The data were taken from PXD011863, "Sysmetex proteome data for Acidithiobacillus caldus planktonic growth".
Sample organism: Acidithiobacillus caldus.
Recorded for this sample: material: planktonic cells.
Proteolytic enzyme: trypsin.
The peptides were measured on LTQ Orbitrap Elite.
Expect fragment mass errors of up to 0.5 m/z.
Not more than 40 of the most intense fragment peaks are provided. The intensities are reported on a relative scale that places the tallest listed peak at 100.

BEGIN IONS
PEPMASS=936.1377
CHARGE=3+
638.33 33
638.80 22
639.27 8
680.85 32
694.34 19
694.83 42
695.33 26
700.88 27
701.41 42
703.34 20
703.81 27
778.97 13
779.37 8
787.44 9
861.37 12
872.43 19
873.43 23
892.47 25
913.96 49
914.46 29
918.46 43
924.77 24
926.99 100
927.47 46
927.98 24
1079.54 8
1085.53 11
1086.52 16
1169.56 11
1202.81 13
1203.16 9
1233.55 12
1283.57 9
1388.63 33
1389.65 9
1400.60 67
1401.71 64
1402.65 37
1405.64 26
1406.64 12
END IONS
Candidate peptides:
- QLLDHAAEHGYGIPAFN(deam)VNNLEQVR: 60%
- something unlisted: 40%
Precursor neutral mass: 2805.391 Da
What each peak is:
m/z 918.46: b17++
m/z 701.41: y12++
m/z 703.81: b13++
m/z 1405.64: b13
m/z 694.34: b13-H2O++
m/z 872.43: y7
m/z 1086.52: y9
m/z 861.37: b8-NH3 or b16++
m/z 1233.55: y10
m/z 1406.64: b13 iso1
m/z 1169.56: y21++
m/z 1283.57: y23++
m/z 787.44: b15++
m/z 1203.16: b22++